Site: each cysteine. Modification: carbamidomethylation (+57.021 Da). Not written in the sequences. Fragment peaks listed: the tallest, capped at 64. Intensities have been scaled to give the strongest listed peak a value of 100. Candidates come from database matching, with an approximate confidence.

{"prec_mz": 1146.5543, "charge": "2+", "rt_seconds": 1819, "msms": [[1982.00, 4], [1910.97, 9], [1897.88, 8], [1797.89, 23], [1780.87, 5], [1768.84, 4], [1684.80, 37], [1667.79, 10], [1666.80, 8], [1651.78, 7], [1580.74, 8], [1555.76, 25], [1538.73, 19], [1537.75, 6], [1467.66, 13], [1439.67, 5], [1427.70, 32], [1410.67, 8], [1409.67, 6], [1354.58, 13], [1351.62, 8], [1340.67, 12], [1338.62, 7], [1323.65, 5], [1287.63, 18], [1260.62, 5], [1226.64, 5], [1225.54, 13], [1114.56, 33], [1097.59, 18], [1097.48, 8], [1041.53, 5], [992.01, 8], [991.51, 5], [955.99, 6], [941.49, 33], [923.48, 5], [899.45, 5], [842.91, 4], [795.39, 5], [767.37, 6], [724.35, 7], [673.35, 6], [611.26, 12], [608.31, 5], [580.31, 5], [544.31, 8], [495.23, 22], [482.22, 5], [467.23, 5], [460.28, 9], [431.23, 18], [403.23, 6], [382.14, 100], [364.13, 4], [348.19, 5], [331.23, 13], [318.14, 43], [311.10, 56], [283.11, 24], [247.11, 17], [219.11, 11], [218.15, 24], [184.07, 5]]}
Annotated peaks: y2 at 218.15, y3 at 331.23, y4 at 460.28, y9 at 941.49, y10 at 1097.59, y11 at 1226.64, y12 at 1340.67, y13 at 1427.70, y14 at 1555.76, y15 at 1684.80, y15++ at 842.91, y16 at 1797.89, y16++ at 899.45, y17 at 1910.97, y17++ at 955.99, y18 at 1982.00, y18++ at 991.51, b2 at 311.10, b3 at 382.14, b4 at 495.23, b5 at 608.31, b11 at 1351.62, y9-H2O at 923.48, y12-NH3 at 1323.65, y13-NH3 at 1410.67, y14-H2O at 1537.75, y14-NH3 at 1538.73, y15-H2O at 1666.80, y15-NH3 at 1667.79, y16-NH3 at 1780.87, b2-CH4SO at 247.11, b3-CH4SO at 318.14, b3-H2O at 364.13, b4-CH4SO at 431.23, b5-CH4SO at 544.31, b6-CH4SO at 673.35, b11-CH4SO at 1287.63, b16-CH4SO at 1768.84, b17-CH4SO at 1897.88, a2 at 283.11, a4 at 467.23, a5 at 580.31, precursor-CH4SO++ at 1114.56, int. YAL at 348.19, int. PPSAE at 482.22, int. PPSAEE at 611.26, y18++ isotope at 992.01
Proposed peptides: {"M[+15.9949]YALLEQSNERPPSAEEIAK": "99%"}
Modified residues: oxidation on M1; Formula: C98H158N26O35S; Bond coverage: 13 of 19; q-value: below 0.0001; Organism: Flavobacterium johnsoniae

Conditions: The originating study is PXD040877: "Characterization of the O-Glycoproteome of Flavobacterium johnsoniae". The material is from Flavobacterium johnsoniae UW101. Recorded for this sample: strain: UW101; material: soluble fraction; extract: SDS-PAGE gel bands, trypsin digest. The peptides come from proteins digested with trypsin. Which instrument? Orbitrap Fusion Lumos.